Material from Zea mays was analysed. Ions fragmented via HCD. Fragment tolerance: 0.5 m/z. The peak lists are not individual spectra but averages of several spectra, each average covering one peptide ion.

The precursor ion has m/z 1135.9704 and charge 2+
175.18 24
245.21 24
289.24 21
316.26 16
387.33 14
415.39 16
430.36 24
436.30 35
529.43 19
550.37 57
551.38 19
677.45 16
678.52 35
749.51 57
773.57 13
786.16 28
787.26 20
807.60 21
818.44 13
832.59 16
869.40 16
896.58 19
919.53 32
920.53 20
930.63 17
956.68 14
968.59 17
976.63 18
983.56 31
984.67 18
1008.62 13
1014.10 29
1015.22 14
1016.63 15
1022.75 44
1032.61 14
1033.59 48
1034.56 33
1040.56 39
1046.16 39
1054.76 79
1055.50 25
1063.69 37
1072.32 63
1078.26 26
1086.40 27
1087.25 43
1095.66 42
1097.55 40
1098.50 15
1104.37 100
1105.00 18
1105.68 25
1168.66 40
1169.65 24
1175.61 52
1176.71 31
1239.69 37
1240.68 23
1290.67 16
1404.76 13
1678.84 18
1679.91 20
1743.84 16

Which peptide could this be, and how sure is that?
VPM(ox)ANGGC(cam)NDAANSM(ox)AQNFNR, probability 99%

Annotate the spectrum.
y1	175.18
y2	289.24
a3	316.26
a4	387.33
b4	415.39
y3	436.30
b5	529.43
y4	550.37
y4 13C	551.38
y5	678.52
y6	749.51
y7	896.58
y8	983.56
y8 13C	984.67
b10	1032.61
y9	1097.55
y9 13C	1098.50
y10	1168.66
y10 13C	1169.65
y11	1239.69
y11 13C	1240.68

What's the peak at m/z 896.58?
The ion observed at m/z 896.58 is y7. It represents the last 7 residues (MAQNFNR), charge 1+.

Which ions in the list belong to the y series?
y1, y2, y3, y4, y5, y6, y7, y8, y9, y10 and y11.

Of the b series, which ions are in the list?
b4, b5 and b10.